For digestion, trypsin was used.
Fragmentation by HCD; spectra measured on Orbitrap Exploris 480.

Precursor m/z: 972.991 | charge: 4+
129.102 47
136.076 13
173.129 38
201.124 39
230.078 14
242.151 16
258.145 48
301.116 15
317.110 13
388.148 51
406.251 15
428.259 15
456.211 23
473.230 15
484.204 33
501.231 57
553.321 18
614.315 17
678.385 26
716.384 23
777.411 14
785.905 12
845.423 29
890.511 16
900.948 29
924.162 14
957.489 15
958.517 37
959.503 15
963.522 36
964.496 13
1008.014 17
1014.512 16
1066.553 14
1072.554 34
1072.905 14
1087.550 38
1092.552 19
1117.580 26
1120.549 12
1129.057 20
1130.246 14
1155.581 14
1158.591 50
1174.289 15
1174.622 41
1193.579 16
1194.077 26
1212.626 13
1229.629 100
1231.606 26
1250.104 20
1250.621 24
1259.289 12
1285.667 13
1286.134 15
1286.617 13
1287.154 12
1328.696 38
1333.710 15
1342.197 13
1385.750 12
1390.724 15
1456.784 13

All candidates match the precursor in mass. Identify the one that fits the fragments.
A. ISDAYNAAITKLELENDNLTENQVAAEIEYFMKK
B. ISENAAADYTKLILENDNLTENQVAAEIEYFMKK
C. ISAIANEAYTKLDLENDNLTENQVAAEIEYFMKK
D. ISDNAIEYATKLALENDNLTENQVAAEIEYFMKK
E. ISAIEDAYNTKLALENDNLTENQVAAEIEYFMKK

Option: D; peptide: ISDNAIEYATKLALENDNLTENQVAAEIEYFMKK.

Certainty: near certain, 99%
Assigned peaks:
406.251	y3
553.321	y4
716.384	y5
845.423	y6
958.517	y7
1087.550	y8
1158.591	y9
1229.629	y10
1328.696	y11
785.905	y13++
900.948	y15++
957.489	y16++
1014.512	y17++
1129.057	y19++
1193.579	y20++
1250.104	y21++
1092.552	y28+++
1130.246	y29+++
1259.289	y33+++
201.124	b2
501.231	b5
614.315	b6
1390.724	b13
129.102	y1-H2O
1120.549	y19-NH3++
484.204	b5-NH3
173.129	a2
230.078	internal DN
242.151	internal VAA
301.116	internal DNA
317.110	internal SDN
388.148	internal SDNA
136.076	Y immonium
1194.077	y20++ isotope